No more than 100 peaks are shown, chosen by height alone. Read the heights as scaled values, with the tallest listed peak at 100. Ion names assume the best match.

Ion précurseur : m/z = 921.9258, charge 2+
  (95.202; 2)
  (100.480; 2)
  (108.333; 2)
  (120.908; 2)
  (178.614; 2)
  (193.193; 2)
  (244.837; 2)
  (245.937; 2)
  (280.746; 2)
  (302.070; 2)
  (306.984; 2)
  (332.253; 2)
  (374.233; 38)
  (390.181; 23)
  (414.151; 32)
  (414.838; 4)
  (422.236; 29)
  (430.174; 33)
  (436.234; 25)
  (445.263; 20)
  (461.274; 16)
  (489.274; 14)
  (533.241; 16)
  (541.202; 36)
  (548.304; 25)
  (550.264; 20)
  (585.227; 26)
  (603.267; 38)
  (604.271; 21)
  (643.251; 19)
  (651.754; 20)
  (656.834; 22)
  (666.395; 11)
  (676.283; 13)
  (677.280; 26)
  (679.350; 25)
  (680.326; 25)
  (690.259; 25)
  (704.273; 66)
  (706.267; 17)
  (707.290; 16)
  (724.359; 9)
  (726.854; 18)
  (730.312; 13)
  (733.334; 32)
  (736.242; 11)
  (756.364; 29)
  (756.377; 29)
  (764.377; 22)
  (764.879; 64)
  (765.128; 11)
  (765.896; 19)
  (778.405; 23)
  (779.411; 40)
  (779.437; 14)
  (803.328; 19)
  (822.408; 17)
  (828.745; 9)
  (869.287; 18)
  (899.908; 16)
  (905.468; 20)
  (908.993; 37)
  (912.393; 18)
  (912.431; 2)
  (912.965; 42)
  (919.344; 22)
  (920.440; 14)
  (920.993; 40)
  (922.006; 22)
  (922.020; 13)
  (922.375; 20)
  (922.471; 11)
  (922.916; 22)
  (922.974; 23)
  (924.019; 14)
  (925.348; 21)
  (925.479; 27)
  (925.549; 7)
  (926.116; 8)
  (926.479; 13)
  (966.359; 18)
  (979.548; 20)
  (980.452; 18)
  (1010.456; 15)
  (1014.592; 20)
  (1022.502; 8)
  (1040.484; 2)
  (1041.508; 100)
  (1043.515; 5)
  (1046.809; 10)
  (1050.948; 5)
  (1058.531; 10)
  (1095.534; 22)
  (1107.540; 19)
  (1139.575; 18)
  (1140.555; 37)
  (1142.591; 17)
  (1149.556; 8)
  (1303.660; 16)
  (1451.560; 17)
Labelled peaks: y3 +VQK (374.233); y4 +S (461.274); y5 +S (548.304); y6 +M (679.350); y7 +V (778.405); y8 +F (925.479); y10 +VD (1139.575); b4 (430.174); b5 +Q[-17.0265] (541.202); b6 +Y (704.273); b7 +V (803.328); y9-H2O (1022.502); y8 13C (926.479)
Peptide: C[+57.0215]TAPQ[-17.0265]YVDFVMSSVQK
Confidence in the match: 0.40
Measured neutral mass: 1841.837 Da

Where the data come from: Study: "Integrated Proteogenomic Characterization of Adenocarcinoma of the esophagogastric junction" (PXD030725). Biological source: Homo sapiens. Sample conditions: material: esophagogastric junction tissue. Cleaved with trypsin. Acquired on autoflex.